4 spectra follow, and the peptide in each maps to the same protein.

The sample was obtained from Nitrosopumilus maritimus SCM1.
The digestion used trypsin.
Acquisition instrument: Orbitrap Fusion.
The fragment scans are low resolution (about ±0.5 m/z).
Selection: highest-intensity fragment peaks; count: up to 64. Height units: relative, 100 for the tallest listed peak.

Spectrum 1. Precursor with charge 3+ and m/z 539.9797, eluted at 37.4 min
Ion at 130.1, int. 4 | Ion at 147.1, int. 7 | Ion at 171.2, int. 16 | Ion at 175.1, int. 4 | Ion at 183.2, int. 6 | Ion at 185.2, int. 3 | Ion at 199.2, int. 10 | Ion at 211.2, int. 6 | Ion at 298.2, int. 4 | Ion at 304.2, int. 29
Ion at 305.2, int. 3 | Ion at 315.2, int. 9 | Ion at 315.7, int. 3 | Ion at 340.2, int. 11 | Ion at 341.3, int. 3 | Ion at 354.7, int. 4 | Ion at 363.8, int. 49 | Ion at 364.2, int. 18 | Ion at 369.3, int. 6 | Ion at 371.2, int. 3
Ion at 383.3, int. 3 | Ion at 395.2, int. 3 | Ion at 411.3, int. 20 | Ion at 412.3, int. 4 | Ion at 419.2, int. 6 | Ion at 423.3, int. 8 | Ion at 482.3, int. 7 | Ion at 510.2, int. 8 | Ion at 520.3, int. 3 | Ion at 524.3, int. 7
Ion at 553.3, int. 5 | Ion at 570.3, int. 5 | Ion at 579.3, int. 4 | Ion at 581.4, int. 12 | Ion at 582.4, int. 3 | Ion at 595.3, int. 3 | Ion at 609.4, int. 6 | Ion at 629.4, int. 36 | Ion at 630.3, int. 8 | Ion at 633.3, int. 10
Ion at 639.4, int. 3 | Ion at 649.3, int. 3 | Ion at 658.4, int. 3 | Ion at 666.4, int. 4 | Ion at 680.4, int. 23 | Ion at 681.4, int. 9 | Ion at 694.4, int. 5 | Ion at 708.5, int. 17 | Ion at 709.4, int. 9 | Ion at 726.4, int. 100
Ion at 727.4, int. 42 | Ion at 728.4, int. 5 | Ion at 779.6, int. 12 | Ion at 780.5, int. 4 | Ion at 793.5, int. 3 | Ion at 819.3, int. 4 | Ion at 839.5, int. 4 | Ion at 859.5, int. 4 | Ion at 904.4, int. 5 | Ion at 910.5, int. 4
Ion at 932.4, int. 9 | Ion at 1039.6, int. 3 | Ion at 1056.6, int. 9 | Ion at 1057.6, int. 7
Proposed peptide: VVVAPLEAIPPIDER
How sure: confident, 99%
Labelled peaks: 171.2 a2, 175.1 y1, 199.2 b2, 298.2 b3, 304.2 y2, 315.2 y5^2+, 363.8 y6^2+, 369.3 b4, 411.3 y7-18^2+, 419.2 y3, 520.3 y9^2+, 629.4 y5, 630.3 y5 isotope, 680.4 a7, 708.5 b7, 709.4 b7 isotope, 726.4 y6, 727.4 y6 isotope, 779.6 b8, 780.5 b8 isotope, 839.5 y7, 910.5 y8, 1039.6 y9

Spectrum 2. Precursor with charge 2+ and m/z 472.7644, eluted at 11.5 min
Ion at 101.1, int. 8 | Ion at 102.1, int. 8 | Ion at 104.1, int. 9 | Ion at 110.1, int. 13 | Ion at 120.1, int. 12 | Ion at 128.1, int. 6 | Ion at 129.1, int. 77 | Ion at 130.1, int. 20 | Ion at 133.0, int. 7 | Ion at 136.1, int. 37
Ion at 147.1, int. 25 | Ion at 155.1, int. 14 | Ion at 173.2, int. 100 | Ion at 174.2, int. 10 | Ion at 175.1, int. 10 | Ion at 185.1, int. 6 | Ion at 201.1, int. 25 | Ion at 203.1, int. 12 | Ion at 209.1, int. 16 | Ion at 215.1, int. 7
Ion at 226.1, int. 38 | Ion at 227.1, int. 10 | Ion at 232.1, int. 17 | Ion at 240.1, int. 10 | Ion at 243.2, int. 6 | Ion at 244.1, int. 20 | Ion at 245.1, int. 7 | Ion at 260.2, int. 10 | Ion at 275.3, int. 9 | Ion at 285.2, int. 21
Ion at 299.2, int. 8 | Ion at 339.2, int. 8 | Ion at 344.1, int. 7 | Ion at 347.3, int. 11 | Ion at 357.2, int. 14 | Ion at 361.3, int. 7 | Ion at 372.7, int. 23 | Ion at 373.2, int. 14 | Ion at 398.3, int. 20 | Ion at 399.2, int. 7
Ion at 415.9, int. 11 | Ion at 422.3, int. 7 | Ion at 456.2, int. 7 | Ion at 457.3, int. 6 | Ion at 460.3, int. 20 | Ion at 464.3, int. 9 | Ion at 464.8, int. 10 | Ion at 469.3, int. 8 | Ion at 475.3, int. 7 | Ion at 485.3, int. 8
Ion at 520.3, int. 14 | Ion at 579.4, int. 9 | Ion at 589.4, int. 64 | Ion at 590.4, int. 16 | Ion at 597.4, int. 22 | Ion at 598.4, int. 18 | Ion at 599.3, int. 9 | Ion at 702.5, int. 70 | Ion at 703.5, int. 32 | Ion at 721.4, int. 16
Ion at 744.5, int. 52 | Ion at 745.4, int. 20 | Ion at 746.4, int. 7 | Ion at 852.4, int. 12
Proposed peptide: TVFHIAEK
How sure: confident, 99%
Labelled peaks: 110.1 imm H, 120.1 imm F, 129.1 y1-18, 147.1 y1, 173.2 a2, 201.1 b2, 243.2 b4^2+, 299.2 y5^2+, 347.3 y3, 372.7 y6^2+, 422.3 y7^2+, 460.3 y4, 485.3 b4, 579.4 y5-18, 597.4 y5, 744.5 y6, 745.4 y6 isotope

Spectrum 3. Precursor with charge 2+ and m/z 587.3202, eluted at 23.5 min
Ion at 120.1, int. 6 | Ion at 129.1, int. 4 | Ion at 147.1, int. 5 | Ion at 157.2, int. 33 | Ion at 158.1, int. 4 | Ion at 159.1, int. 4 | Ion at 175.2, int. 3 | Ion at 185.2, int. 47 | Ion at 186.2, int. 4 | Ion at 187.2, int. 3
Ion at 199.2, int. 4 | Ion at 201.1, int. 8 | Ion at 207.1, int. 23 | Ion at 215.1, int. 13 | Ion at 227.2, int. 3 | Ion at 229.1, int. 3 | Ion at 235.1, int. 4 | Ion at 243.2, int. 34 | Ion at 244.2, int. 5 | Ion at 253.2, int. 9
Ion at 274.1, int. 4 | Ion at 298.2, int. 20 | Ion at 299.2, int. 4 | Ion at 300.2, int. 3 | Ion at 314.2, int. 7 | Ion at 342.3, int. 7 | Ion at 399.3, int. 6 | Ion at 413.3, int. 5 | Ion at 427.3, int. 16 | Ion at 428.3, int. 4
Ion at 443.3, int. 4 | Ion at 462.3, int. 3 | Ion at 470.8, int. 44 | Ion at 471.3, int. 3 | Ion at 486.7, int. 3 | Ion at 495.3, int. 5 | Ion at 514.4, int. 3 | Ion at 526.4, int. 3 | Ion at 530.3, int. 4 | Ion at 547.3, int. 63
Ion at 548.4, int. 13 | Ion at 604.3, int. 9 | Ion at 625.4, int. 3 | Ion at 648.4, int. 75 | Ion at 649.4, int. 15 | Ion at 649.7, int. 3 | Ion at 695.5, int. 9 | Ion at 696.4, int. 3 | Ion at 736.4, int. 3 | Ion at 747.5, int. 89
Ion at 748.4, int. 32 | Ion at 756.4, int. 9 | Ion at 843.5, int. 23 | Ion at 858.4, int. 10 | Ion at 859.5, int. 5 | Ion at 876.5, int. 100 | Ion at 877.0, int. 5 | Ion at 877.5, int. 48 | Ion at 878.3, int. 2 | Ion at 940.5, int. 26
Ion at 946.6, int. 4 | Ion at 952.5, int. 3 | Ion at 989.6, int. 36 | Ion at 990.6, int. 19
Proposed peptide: ALIEVTPSGMR
How sure: confident, 99%
Labelled peaks: 157.2 a2, 175.2 y1, 185.2 b2, 274.1 y5^2+, 298.2 b3, 399.3 a4, 427.3 b4, 428.3 b4 isotope, 495.3 y9^2+, 526.4 b5, 530.3 y5-17, 547.3 y5, 548.4 y5 isotope, 648.4 y6, 649.4 y6 isotope, 747.5 y7, 748.4 y7 isotope, 858.4 y8-18, 876.5 y8, 989.6 y9, 990.6 y9 isotope

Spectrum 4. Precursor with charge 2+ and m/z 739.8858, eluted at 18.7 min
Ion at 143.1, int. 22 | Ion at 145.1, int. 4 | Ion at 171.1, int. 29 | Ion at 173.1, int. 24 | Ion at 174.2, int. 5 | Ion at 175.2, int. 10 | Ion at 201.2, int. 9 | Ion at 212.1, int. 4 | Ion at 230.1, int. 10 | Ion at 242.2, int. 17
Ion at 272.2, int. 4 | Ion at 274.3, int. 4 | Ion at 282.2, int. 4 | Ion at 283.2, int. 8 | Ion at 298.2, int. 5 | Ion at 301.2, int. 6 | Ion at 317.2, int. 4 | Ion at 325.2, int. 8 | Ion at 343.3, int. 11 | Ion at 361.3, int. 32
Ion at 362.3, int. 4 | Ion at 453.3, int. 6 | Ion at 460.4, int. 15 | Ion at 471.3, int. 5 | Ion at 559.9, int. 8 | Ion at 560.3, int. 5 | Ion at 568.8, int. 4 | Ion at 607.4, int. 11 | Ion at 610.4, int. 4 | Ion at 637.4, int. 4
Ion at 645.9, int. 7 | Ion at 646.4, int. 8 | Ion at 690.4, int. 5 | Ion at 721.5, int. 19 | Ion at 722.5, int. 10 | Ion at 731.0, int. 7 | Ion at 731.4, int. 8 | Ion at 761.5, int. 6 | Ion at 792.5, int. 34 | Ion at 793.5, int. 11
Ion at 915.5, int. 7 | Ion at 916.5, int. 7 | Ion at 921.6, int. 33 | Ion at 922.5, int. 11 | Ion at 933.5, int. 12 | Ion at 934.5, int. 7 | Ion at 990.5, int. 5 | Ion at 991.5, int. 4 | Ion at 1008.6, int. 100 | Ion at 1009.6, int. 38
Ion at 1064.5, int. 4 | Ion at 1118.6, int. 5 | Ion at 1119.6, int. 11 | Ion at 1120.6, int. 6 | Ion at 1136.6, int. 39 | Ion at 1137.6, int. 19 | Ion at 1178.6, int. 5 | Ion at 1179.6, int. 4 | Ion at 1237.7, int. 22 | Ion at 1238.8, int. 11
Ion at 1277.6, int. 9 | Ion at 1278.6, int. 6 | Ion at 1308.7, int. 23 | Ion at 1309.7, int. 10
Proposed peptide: AVATQSEANFVSVR
How sure: confident, 99%
Labelled peaks: 143.1 a2, 171.1 b2, 175.2 y1, 242.2 b3, 274.3 y2, 325.2 b4-18, 343.3 b4, 361.3 y3, 362.3 y3 isotope, 453.3 b5-18, 460.4 y4, 471.3 b5, 568.8 y10^2+, 607.4 y5, 610.4 y11-18^2+, 645.9 y12-18^2+, 721.5 y6, 722.5 y6 isotope, 731.0 precursor-18^2+, 792.5 y7, 793.5 y7 isotope, 921.6 y8, 922.5 y8 isotope, 990.5 y9-18, 1008.6 y9, 1009.6 y9 isotope, 1119.6 y10-17, 1120.6 y10-17 isotope, 1136.6 y10, 1137.6 y10 isotope, 1237.7 y11, 1238.8 y11 isotope, 1308.7 y12, 1309.7 y12 isotope

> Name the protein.
AAA family ATPase, CDC48 subfamily (Nmar_0101, A9A140).

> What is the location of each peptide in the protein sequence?
VVVAPLEAIPPIDER (97-111), TVFHIAEK (157-164), ALIEVTPSGMR (428-438), AVATQSEANFVSVR (503-516).

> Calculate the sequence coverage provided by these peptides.
They cover 48 of 722 residues (7%).